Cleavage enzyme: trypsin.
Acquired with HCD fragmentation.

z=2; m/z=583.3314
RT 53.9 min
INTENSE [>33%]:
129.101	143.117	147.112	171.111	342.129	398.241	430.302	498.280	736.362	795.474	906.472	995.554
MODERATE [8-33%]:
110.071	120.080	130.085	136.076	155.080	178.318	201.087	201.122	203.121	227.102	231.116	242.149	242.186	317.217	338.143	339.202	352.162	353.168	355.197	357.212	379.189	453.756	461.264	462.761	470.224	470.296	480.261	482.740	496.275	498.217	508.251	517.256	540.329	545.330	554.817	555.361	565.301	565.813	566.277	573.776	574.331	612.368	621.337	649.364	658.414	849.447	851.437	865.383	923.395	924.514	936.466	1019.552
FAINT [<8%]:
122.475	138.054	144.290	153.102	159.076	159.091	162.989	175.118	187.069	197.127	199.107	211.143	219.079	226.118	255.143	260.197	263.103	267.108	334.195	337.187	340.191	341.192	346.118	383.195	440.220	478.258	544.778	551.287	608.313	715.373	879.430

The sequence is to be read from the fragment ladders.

The neutral mass of the precursor (m/z 583.3314, 2+) is 1164.648 Da.

y ladder from the C-terminus, baseline water + proton = 19.018:
y1 147.112: +128.094 = K
y2 260.197: +113.085 = L/I
y3 317.217: +57.020 = G
y4 430.302: +113.085 = L/I
y5 545.330: +115.028 = D
y6 658.414: +113.084 = L/I
y7 795.474: +137.060 = H
y8 924.514: +129.040 = E
y9 995.554: +71.040 = A
Spacing between the final y ion and MH+: 170.10 = possibly A + V, or G + L/I (order not shown)

Starting from a proton (1.007), the b series reads from the N-terminus:
b2 171.111: +170.104 = possibly A + V, or G + L/I (order not shown)
b3 242.149: +71.038 = A
b5 508.251: +266.102 = possibly E + H (order not shown)
b6 621.337: +113.086 = L/I
b7 736.362: +115.025 = D
b8 849.447: +113.085 = L/I
b9 906.472: +57.025 = G
b10 1019.552: +113.080 = L/I
From: last b ion; to: whole peptide (MH+ - H2O); difference: 128.09 = K

Reading, N- to C-terminus: [170.104 Da]AEHLDLGLK (unresolved stretches are given as masses). I and L are not distinguished.

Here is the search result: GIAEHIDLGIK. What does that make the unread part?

Gap 170.104 -> GI (170.106)
The whole peptide comes to 1164.650 Da, against 1164.648 measured.

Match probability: 0.99
Peak identities: H immonium = 110.071; y1-H2O = 129.101; y1-NH3 = 130.085; a2 = 143.117; y1 = 147.112; b2-H2O = 153.102; b2 = 171.111; AE internal = 201.087; b3 = 242.149; y2-H2O = 242.186; y2 = 260.197; EH internal = 267.108; y3 = 317.217; AEH internal = 338.143; y7(2+) = 398.241; y4 = 430.302; y8-H2O(2+) = 453.756; y8(2+) = 462.761; y9(2+) = 498.280; b5 = 508.251; y5 = 545.330; y10(2+) = 554.817; precursor-H2O(2+) = 574.331; b6 = 621.337; y6 = 658.414; b7 = 736.362; y7 = 795.474; b8 = 849.447; b9 = 906.472; y8 = 924.514; y9 = 995.554; b10 = 1019.552